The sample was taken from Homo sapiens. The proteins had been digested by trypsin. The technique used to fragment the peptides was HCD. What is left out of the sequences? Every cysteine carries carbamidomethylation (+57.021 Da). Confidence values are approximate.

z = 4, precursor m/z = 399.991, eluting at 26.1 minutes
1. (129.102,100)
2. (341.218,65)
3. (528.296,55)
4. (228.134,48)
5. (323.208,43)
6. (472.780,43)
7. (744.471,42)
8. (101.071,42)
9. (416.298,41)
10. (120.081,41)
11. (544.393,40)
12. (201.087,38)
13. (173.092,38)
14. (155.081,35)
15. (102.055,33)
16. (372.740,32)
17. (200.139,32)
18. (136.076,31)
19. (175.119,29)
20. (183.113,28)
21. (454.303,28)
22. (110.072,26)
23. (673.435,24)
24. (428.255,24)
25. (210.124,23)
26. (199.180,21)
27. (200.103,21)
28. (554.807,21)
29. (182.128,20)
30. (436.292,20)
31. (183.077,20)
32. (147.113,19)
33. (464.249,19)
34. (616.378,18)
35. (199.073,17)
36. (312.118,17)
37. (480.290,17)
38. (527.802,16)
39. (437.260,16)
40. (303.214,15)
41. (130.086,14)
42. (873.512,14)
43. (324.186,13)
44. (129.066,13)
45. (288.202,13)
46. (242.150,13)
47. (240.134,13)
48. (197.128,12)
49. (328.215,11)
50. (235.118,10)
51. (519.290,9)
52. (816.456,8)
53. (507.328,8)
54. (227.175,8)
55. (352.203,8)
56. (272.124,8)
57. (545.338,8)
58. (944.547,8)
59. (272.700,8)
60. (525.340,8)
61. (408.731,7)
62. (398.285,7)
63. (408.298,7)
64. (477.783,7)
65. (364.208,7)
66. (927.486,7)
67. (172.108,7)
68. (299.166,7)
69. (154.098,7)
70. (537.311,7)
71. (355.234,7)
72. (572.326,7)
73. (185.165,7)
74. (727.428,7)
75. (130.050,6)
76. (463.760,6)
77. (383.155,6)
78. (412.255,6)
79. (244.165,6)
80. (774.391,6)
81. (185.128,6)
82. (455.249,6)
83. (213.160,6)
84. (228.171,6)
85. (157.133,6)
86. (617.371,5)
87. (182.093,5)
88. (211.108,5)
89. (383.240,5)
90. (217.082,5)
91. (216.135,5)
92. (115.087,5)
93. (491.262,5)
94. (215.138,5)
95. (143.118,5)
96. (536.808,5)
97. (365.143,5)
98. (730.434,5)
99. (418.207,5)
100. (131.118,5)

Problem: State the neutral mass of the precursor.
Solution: Taking the proton mass 1.00728 off the m/z and then multiplying by 4 gives 1595.935 Da.

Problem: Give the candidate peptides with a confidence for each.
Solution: QVLLAQAEAEKIRK - firm

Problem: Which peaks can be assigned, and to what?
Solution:
129.102,y1-H2O
341.218,b3
528.296,y9-NH3²⁺
228.134,b2
323.208,b3-H2O
472.780,y8²⁺
744.471,y6
101.071,a1
416.298,y3
544.393,y4
201.087,internal AE
173.092,internal AE-CO
102.055,imm(E)
372.740,y6²⁺
200.139,a2
454.303,b4
673.435,y5
428.255,y7-H2O²⁺
210.124,b2-H2O
199.180,internal LL-CO
200.103,internal AQ
436.292,b4-H2O
183.077,internal AE-H2O
147.113,y1
527.802,y9-H2O²⁺
437.260,y7²⁺
303.214,y2
130.086,y1-NH3
873.512,y7
328.215,y5-H2O²⁺
507.328,b5-H2O
227.175,internal LL
272.124,internal AEA
944.547,y8
272.700,y4²⁺
525.340,b5
398.285,y3-H2O
172.108,internal AQ-CO
572.326,y10²⁺
185.165,internal VL-CO
185.128,internal LA
213.160,internal VL
157.133,internal LA-CO
211.108,b2-NH3
536.808,y9²⁺

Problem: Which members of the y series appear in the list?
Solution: y1, y2, y3, y4, y5, y6, y7, y8, y9 and y10.

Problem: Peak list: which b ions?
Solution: b2, b3, b4 and b5.